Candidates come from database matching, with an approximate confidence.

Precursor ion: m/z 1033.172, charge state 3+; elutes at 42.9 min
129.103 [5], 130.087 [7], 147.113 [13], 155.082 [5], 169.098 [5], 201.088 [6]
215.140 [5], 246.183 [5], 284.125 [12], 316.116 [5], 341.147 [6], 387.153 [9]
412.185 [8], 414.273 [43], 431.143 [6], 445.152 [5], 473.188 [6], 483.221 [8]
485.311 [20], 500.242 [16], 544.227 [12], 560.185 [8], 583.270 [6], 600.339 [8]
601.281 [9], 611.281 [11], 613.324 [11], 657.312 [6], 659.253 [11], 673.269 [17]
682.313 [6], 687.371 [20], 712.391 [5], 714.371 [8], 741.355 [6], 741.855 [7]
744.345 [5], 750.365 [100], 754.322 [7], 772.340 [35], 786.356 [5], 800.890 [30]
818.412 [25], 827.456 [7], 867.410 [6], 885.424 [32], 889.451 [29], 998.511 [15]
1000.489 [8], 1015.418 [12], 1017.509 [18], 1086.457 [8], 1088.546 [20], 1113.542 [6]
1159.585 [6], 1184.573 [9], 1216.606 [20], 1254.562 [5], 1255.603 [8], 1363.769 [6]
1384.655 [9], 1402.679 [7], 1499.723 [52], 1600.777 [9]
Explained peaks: 147.113 -> y1 +K, 246.183 -> y2 +V, 414.273 -> y4 +PA, 485.311 -> y5 +A, 600.339 -> y6 +D, 687.371 -> y7 +S, 818.412 -> y8 +M, 889.451 -> y9 +A, 1017.509 -> y10 +Q, 1088.546 -> y11 +A, 1159.585 -> y12 +A, 1216.606 -> y13 +G, 1402.679 -> y15 +GE, 1499.723 -> y16 +P, 750.365 -> y16++, 1600.777 -> y17 +T, 800.890 -> y17++, 473.188 -> b4, 544.227 -> b5 +A, 673.269 -> b6 +E, 772.340 -> b7 +V, 885.424 -> b8 +L, 998.511 -> b9 +I, 1113.542 -> b10 +D, 1184.573 -> b11 +A, 1255.603 -> b12 +A, 1384.655 -> b13 +E, 129.103 -> y1-H2O, 130.087 -> y1-NH3, 1000.489 -> y10-NH3, 741.355 -> y16-H2O++, 741.855 -> y16-NH3++, 754.322 -> b7-H2O, 867.410 -> b8-H2O, 744.345 -> a7, 155.082 -> int. PG, 169.098 -> int. AP, 201.088 -> int. EA, 215.140 -> int. IT, 284.125 -> int. PGE, 316.116 -> int. DEA, 341.147 -> int. PGEG, 387.153 -> int. DAAE, 412.185 -> int. PGEGA, 431.143 -> int. DDEA, 483.221 -> int. PGEGAA
Possible identities:
1) LDDEAEVLIDAAEITPGEGAAQAMSDAPAVK, probability 99%
Modifications: none
Formula: C131H213N33O51S
Theoretical neutral mass: 3096.4809 Da
Intensity explained: 83%
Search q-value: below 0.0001
From protein: Amphi-Trp domain-containing protein (DVU_3217, Q726D6)
Position in protein: 100-130
Protein's organism: Nitratidesulfovibrio vulgaris
Precursor neutral mass: 3096.494 Da

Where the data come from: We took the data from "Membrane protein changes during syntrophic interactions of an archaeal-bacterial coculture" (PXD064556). Species listed for the study: Nitratidesulfovibrio vulgaris str. Hildenborough and Methanococcus maripaludis S2. Recorded for this sample: material: whole cells; medium: CCMA medium, anaerobic, 37 °C; time: stationary phase. Proteins were digested with trypsin. Acquisition details: instrument Orbitrap Exploris 480, fragmentation HCD.